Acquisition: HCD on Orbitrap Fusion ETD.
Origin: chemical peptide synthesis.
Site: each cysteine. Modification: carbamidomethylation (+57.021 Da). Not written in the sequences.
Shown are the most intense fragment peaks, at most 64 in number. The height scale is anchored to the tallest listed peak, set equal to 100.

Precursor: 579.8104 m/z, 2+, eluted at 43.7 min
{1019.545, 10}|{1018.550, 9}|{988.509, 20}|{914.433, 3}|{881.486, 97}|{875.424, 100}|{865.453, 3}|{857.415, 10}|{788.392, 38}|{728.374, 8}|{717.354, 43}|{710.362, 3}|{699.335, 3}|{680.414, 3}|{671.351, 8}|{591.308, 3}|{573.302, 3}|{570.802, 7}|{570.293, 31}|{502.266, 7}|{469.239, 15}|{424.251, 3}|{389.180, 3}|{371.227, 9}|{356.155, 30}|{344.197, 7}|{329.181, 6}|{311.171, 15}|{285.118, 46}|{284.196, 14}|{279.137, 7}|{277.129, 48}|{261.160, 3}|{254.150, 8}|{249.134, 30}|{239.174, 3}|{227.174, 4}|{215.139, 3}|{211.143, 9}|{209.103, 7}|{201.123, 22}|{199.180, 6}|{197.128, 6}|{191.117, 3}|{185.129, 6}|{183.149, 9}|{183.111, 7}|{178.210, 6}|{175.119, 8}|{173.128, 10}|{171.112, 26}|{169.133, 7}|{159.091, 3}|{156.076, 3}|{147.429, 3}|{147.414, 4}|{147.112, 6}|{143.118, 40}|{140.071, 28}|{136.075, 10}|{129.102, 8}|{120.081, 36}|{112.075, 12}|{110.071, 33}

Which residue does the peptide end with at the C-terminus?
Glutamate (E).

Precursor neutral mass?
Evaluating 2 × (m/z − 1.00728) gives 1157.606 Da.

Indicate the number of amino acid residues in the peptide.
Its length is 11 residues.

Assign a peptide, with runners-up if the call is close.
GLISAFTIAHE
Estimated confidence: high

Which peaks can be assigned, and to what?
285.118 is y2 +HE | 356.155 is y3 +A | 469.239 is y4 +I | 717.354 is y6 +FT | 788.392 is y7 +A | 875.424 is y8 +S | 988.509 is y9 +I | 171.112 is b2 +GL | 284.196 is b3 +I | 371.227 is b4 +S | 857.415 is y8-H2O | 424.251 is b5-H2O | 143.118 is a2 | 570.802 is precursor-H2O++ | 173.128 is internal IS-CO | 183.111 is internal IS-H2O | 185.129 is internal IA | 197.128 is internal TI-H2O | 199.180 is internal LI-CO | 201.123 is internal IS | 209.103 is internal AH | 215.139 is internal TI | 227.174 is internal LI | 110.071 is immonium H | 120.081 is immonium F

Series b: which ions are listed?
b2, b3 and b4.

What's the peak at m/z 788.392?
For m/z 788.392, the assignment is y7: the last 7 residues (AFTIAHE), charge 1+.